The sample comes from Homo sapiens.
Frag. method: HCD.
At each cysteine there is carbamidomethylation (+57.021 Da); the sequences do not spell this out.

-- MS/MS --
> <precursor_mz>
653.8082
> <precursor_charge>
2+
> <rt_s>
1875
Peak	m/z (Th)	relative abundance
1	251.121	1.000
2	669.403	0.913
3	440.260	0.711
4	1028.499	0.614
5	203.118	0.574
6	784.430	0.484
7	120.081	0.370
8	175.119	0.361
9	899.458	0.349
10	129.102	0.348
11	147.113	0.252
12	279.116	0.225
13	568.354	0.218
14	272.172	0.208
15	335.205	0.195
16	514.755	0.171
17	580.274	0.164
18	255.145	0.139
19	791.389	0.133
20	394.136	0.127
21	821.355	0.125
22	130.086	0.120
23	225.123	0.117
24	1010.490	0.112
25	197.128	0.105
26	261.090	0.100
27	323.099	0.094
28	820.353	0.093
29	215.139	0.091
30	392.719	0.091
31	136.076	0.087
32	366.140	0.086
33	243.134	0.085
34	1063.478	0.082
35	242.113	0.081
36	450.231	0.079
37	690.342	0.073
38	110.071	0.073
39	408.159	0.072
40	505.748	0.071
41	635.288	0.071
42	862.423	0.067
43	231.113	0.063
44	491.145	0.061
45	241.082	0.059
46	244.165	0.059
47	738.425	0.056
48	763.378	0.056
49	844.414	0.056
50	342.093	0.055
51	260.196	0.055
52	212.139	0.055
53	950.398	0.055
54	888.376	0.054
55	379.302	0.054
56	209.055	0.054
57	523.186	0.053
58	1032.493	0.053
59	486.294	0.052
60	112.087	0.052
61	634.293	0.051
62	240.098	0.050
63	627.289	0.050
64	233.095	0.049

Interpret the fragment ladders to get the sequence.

The precursor ion (m/z 653.8082, charge 2+) has a neutral mass of 1305.602 Da.

The y ladder begins at 19.018 (water plus a proton) and is read from the C-terminus:
y1 175.119: +156.101 = R
y2 272.172: +97.053 = P
y4 440.260: +168.088 = tentatively A + P, order unknown
y5 568.354: +128.094 = K
y6 669.403: +101.049 = T
y7 784.430: +115.027 = tentatively D
y8 899.458: +115.028 = D
y9 1028.499: +129.041 = E
The whole peptide (MH+) lies 278.11 above the last y ion, matching tentatively D + Y, or F + M, order unknown

Series: b; read from: N-terminus; start: a proton (1.007):
b2 279.116: +278.109 = tentatively D + Y, or F + M, order unknown
b3 408.159: +129.043 = E
b4 523.186: +115.027 = D

That gives [gap 278.109]ED[gap 115.027]TK[gap 168.088]PR; these steps do not settle the rest.

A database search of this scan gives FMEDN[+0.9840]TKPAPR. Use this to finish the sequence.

FM weighs 278.109, for the gap of 278.109.
N[+0.9840] weighs 115.027, for the gap of 115.027.
PA weighs 168.090, for the gap of 168.088.
Peptide mass: 1305.602 Da (calculated).

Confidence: 99%
Fragment assignments:
112.087: imm R-NH3
120.081: imm F
175.119: y(1)
233.095: internal ME-CO
251.121: a(2)
255.145: y(2)-NH3
261.090: internal ME
272.172: y(2)
279.116: b(2)
335.205: y(6)^2
392.719: y(7)^2
408.159: b(3)
440.260: y(4)
450.231: y(8)^2
491.145: internal MEDN[+0.9840]
505.748: y(9)-H2O^2
514.755: y(9)^2
523.186: b(4)
568.354: y(5)
580.274: y(10)^2
669.403: y(6)
784.430: y(7)
899.458: y(8)
1010.490: y(9)-H2O
1028.499: y(9)